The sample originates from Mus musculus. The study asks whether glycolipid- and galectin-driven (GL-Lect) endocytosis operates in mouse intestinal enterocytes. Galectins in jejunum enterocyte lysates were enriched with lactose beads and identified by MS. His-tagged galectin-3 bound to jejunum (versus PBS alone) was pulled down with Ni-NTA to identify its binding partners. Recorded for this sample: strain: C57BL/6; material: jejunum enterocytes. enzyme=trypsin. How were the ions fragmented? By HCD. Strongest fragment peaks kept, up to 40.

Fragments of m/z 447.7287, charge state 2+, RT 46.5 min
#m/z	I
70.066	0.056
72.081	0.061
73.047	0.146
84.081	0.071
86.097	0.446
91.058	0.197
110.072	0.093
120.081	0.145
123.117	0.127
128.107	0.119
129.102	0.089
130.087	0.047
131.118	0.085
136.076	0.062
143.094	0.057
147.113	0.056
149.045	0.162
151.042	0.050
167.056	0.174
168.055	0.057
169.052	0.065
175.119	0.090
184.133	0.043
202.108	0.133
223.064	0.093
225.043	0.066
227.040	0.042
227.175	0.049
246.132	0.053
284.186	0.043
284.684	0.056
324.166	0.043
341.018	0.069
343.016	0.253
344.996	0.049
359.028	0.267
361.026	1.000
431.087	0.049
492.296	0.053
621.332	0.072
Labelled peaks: Imm-L/I = 86.097, Imm-F = 120.081, y1 = 175.119, a2 = 246.132, y4 = 492.296, y5 = 621.332
Best hit: IC[Carbamidomethyl]EFLGR
Estimated probability: 0.60